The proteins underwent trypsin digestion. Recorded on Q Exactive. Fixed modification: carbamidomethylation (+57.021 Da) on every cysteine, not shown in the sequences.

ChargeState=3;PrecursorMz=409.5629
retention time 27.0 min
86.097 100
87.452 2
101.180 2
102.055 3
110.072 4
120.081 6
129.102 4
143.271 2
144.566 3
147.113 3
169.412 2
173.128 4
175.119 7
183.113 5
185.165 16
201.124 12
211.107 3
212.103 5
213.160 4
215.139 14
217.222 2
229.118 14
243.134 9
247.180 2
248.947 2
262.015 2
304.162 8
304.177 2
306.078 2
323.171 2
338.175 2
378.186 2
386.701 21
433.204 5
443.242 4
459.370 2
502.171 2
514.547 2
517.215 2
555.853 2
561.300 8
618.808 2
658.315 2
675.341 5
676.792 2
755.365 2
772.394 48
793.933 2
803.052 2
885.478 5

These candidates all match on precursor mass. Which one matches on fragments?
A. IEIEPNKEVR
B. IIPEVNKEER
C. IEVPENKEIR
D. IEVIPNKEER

IEVIPNKEER, candidate D. Matching the b and y ions to the spectrum gives 2 for A, 6 for B, 4 for C and 11 for D.

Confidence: very high, 99%
Identified fragments: 175.12 is y1, 304.16 is y2, 433.20 is y3, 561.30 is y4, 675.34 is y5, 338.18 is y5++, 772.39 is y6, 386.70 is y6++, 885.48 is y7, 443.24 is y7++, 243.13 is b2, 658.32 is y5-NH3, 755.37 is y6-NH3, 378.19 is y6-NH3++, 215.14 is a2, 185.17 is int VI-CO, 201.12 is int EV-CO, 211.11 is int EV-H2O, 212.10 is int PN, 213.16 is int VI, 229.12 is int EV, 86.10 is immonium L/I, 102.06 is immonium E